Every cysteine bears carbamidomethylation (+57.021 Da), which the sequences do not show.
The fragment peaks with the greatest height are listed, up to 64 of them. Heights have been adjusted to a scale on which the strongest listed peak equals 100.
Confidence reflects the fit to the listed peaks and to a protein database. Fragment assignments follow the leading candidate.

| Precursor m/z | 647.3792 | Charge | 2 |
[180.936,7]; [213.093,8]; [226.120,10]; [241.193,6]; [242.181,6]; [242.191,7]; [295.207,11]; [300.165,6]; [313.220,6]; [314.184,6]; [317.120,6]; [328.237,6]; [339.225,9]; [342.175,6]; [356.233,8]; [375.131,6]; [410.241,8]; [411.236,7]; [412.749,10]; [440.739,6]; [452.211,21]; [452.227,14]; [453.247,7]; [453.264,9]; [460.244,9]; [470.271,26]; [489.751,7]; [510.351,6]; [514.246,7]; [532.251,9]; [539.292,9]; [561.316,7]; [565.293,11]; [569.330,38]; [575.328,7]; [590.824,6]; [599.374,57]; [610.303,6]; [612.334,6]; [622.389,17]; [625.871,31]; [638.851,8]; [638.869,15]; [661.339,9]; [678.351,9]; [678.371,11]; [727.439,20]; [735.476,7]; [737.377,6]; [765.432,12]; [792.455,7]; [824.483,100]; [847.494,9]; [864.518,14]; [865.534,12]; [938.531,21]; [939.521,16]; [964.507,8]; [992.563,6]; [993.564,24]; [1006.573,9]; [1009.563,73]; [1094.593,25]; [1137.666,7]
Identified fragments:
599.374	y(5)
727.439	y(6)
824.483	y(7)
412.749	y(7)^2
938.531	y(8)
1009.563	y(9)
1137.666	y(10)
569.330	y(10)^2
356.233	b(3)
470.271	b(4)
453.247	b(4)-NH3
678.351	b(6)-NH3
328.237	a(3)
638.869	precursor-NH3^2
226.120	int. PQ
314.184	int. KAN
411.236	int. KANP
452.211	int. PQPE
Suggested sequence: [Carbamyl]-LKANPQPELLK
Assignment confidence: highly likely
Modified residues: carbamylation on the N-terminus | Formula: C58H100N16O17 | Explained intensity: 50% | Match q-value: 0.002 | Protein's organism: Escherichia coli | Measured neutral mass: 1292.744 Da | Order taken from the database: P7-K11

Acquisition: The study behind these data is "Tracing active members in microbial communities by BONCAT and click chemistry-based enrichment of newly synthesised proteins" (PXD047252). The study covers Saccharomyces cerevisiae and Escherichia coli str. K-12 substr. W3110. The study develops a workflow to enrich newly synthesised proteins labelled by BONCAT (azidohomoalanine) using click chemistry and streptavidin affinity capture for metaproteomics. It was tested on a mixture of AHA-labelled E. coli shifted from glucose to lactose and unlabelled yeast. It was then applied to a laboratory biogas reactor community shifted from glucose to ethanol. Ball-mill lysis, acetone or methanol/chloroform protein extraction, click-chemistry biotin tagging, enrichment on amino acid-blocked streptavidin beads with DTT elution, FASP tryptic digestion; nanoLC timsTOF Pro in PASEF mode. Sample details: extract: newly synthesised protein eluate (amino acid-blocked streptavidin beads). The protease here was trypsin. Which instrument? Bruker Daltonics timsTOF series.